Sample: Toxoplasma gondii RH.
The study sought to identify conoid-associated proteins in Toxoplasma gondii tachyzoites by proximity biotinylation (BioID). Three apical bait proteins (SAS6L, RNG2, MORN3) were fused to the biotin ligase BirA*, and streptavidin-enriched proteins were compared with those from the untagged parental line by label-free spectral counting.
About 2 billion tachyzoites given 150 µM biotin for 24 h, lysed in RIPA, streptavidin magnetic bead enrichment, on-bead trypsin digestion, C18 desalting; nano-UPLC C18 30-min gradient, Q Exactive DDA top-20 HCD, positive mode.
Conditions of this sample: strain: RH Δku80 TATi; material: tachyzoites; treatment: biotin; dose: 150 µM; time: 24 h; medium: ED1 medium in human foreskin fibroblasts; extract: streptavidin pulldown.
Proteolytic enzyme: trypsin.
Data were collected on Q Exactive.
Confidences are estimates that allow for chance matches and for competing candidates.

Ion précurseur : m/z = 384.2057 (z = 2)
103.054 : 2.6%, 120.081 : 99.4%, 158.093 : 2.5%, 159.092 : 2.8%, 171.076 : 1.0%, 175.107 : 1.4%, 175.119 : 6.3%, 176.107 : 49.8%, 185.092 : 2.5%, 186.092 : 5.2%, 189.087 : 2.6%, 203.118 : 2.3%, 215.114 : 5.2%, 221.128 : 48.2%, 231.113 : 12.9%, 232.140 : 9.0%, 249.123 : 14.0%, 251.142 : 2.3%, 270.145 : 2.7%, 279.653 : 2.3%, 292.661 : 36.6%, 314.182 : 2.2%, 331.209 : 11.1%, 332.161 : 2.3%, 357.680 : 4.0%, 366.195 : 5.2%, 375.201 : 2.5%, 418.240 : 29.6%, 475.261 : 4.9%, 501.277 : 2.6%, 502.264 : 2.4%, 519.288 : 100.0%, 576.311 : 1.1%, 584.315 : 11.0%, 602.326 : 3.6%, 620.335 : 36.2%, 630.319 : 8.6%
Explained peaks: [(519.288, "y5"), (120.081, "imm(F)"), (221.128, "a2"), (620.335, "y6"), (418.240, "y4"), (249.123, "b2"), (231.113, "b2-H2O"), (331.209, "y3"), (232.140, "y2"), (175.119, "y1"), (215.114, "y2-NH3"), (602.326, "y6-H2O"), (501.277, "y5-H2O"), (189.087, "internal TS"), (375.201, "precursor-H2O^2+"), (158.093, "y1-NH3"), (502.264, "y5-NH3"), (251.142, "y5-H2O^2+"), (332.161, "b3-H2O"), (314.182, "y3-NH3"), (171.076, "internal TS-H2O")]
Putative peptide: FTTSVGR
ID confidence: secure, 99%
Mods: none | Molecular formula: C33H54N10O11 | Calculated monoisotopic mass: 766.3974 Da | Error: -0.7 ppm | Share of listed intensity explained: 73% | Bonds covered: 6 of 6